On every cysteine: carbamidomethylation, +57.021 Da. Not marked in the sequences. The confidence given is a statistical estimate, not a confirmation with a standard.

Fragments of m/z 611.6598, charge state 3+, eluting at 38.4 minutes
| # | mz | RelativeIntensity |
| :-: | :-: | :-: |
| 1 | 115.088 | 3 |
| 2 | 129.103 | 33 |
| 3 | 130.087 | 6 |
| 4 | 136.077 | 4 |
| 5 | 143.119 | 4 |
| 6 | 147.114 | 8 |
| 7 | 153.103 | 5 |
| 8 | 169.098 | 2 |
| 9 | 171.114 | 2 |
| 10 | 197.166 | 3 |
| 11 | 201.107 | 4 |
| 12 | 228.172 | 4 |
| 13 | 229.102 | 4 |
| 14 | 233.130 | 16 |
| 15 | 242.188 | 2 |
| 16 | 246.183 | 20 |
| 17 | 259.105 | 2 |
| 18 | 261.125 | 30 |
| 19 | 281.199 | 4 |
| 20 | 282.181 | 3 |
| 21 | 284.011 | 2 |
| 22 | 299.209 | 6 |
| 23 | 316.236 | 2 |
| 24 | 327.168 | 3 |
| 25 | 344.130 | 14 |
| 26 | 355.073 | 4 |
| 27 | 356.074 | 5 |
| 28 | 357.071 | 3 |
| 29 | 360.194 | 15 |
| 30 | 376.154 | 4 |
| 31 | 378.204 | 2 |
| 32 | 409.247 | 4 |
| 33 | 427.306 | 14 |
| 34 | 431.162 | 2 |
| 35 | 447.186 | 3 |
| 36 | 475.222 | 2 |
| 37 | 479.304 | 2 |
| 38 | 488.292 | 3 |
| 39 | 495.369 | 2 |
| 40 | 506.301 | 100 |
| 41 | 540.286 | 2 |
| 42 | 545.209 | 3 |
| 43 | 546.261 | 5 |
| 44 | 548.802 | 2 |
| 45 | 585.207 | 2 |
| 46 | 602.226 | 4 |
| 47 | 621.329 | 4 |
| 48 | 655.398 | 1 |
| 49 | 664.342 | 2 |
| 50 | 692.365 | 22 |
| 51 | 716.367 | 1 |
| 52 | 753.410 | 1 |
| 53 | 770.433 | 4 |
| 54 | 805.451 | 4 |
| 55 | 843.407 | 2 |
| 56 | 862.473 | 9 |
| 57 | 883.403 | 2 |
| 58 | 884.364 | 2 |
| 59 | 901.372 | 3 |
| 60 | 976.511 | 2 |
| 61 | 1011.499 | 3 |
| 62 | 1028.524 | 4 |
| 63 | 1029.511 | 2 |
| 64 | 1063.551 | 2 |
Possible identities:
* KGLKPMDSNGLADPYVK (prob. 99%)
Elemental formula: C81H133N21O25S | Theoretical neutral mass: 1831.9502 Da | Mass error: +4.0 ppm | Bonds covered: 13 of 16 | Protein match: Rabphilin-3A (RPH3A, Q9Y2J0) | Organism: Homo sapiens | Measured neutral mass: 1831.958 Da | Residues the ladder does not order: K1-L3, P5-M6
Identified fragments: 506.301 y4, 129.103 y1-H2O, 261.125 internal PY, 692.365 y6, 246.183 y2, 233.130 internal PY-CO, 360.194 internal PYV, 427.306 b4, 344.130 internal PMD, 862.473 y8, 147.114 y1, 130.087 y1-NH3, 299.209 b3, 409.247 y3, 621.329 y5, 143.119 internal GL-CO, 770.433 b7, 201.107 internal PM-CO, 136.077 Y immonium, 229.102 internal PM, 805.451 y7, 228.172 y2-H2O, 281.199 b3-H2O, 376.154 internal DPY, 1028.524 b10, 602.226 internal PMDSNG, 1011.499 b10-NH3, 282.181 b3-NH3, 545.209 internal PMDSN, 488.292 y4-H2O, 431.162 internal PMDS, 242.188 internal LK, 976.511 y9, 1063.551 y10, 475.222 internal DPYV, 171.114 internal GL, 664.342 b13++, 259.105 internal SNG, 169.098 b2-NH3, 655.398 b6

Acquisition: Source species: Homo sapiens. Precursor fragmentation: HCD.